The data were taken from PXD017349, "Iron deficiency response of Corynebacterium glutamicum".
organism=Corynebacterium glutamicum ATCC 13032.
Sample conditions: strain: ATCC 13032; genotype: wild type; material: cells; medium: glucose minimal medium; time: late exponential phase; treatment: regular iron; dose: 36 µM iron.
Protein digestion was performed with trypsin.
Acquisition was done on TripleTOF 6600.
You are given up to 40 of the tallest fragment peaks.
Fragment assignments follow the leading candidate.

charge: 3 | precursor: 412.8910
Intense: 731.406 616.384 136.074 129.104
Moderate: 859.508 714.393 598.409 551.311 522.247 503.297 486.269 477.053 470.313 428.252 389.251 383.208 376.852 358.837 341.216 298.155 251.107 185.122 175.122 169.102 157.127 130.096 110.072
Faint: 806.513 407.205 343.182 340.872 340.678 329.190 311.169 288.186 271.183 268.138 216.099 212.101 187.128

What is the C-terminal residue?
Arginine, symbol R.

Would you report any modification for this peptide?
No modifications to list.

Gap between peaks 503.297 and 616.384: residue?
The two peaks differ by 113.087; this matches leucine or isoleucine (L/I), residue mass 113.084.

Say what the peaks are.
175.122 (y1 +R) | 389.251 (y3 +TL) | 503.297 (y4 +N) | 616.384 (y5 +I) | 731.406 (y6 +D) | 859.508 (y7 +K) | 271.183 (y2-NH3) | 486.269 (y4-NH3) | 714.393 (y6-NH3) | 216.099 (int NT) | 136.074 (immonium Y)

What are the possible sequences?
#1 VDYKDINTLR (99%)